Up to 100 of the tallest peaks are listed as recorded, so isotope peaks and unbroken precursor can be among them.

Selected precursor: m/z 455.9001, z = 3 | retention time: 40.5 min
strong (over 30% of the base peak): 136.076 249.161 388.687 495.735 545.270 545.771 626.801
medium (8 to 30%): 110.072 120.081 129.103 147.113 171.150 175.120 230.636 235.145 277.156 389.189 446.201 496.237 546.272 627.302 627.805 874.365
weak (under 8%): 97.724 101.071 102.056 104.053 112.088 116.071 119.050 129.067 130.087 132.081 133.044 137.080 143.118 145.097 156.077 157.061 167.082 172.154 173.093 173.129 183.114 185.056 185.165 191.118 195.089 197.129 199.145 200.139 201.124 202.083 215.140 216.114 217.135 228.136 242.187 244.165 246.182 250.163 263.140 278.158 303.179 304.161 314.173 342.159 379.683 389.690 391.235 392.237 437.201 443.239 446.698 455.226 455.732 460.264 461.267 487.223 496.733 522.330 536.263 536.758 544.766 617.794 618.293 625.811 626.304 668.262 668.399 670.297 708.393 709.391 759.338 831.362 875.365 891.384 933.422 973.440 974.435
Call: IYVVDSNDRER
Conf.: 0.99
Alternative assignments: none found
Mods: none | Share of listed intensity explained: 79% | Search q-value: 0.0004 | Neutral mass: 1364.678 Da | Specificity: one end was not made by the enzyme
Annotated peaks: 102.056 imm. E, 112.088 imm. R-17, 136.076 imm. Y, 137.080 imm. Y+i, 171.150 internal VV-28, 172.154 internal VV-28+i, 175.120 y1, 199.145 internal VV, 202.083 internal SN, 230.636 y3^2, 235.145 internal YV-28, 249.161 a2, 250.163 a2+i, 263.140 internal YV, 277.156 b2, 278.158 b2+i, 304.161 y2, 314.173 internal VVD, 379.683 y6-18^2, 388.687 y6^2, 389.189 y6^2+i, 389.690 y6^2+2i, 443.239 y3-17, 446.201 y7^2, 446.698 y7^2+i, 460.264 y3, 461.267 y3+i, 487.223 y8-17^2, 495.735 y8^2, 496.237 y8^2+i, 536.263 y9-18^2, 536.758 y9-17^2, 545.270 y9^2, 545.771 y9^2+i, 546.272 y9^2+2i, 617.794 y10-18^2, 618.293 y10-17^2, 626.801 y10^2, 627.302 y10^2+i, 627.805 y10^2+2i, 759.338 y6-17, 874.365 y7-17, 875.365 y7-17+i, 973.440 y8-17, 974.435 y8-17+i

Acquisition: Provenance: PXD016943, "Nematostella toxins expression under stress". The material is from Nematostella vectensis. Conditions of this sample: material: whole polyps (3 females pooled); strain: North Carolina population; treatment: control (20 °C, normal conditions). For digestion, trypsin was used. Instrument: Q Exactive; fragmentation: HCD.